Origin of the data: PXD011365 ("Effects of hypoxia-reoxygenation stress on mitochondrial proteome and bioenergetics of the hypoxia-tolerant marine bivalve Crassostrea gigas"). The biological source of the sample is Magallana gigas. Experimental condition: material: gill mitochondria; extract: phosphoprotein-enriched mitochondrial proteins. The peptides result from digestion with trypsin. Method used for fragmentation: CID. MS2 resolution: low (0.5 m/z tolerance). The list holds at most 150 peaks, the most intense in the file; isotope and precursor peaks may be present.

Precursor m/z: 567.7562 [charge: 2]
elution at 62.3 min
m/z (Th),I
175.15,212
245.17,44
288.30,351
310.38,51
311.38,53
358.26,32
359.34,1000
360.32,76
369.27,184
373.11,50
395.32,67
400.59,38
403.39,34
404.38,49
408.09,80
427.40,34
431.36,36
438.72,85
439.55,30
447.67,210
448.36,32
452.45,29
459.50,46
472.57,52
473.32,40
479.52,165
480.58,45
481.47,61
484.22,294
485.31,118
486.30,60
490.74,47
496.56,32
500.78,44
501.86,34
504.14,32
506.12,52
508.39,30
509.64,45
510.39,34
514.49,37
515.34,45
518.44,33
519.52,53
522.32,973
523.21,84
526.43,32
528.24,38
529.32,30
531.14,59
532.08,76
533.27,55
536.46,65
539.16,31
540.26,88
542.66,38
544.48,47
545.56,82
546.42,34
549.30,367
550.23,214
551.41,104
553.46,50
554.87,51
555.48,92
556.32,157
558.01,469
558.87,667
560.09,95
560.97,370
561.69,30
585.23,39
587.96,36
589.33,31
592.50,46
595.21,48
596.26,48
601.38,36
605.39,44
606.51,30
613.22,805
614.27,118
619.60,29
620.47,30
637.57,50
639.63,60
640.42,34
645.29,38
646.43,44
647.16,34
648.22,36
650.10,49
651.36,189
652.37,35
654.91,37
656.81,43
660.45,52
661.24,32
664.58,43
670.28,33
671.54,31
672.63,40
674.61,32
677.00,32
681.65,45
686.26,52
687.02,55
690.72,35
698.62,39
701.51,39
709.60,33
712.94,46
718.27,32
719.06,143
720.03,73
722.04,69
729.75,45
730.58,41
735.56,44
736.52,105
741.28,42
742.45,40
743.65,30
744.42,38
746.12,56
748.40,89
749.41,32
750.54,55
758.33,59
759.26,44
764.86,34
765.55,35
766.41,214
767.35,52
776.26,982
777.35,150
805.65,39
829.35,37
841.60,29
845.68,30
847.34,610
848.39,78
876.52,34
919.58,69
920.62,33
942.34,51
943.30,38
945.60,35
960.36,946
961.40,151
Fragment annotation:
175.15 y1
288.30 y2
359.34 y3
522.32 y4
651.36 y5
766.41 y6
447.67 y7(2+)
369.27 b3
484.22 b4
613.22 b5
776.26 b6
847.34 b7
960.36 b8
748.40 y6-18
438.72 y7-18(2+)
595.21 b5-18
758.33 b6-18
829.35 b7-18
558.87 prec-18(2+)
360.32 y3 M+1
485.31 b4 M+1
523.21 y4 M+1
614.27 b5 M+1
652.37 y5 M+1
767.35 y6 M+1
777.35 b6 M+1
848.39 b7 M+1
961.40 b8 M+1
Hits:
1. (pyro)-QEQDEYAIR: very high, 99%
Mods: cyclisation to pyroglutamate on the N-terminus
Formula: C48H71N13O19
Theoretical neutral mass: 1133.4989 Da
Error: -0.9 ppm
Bond coverage: 7 of 8
Stretches of unproven order: Q1-E2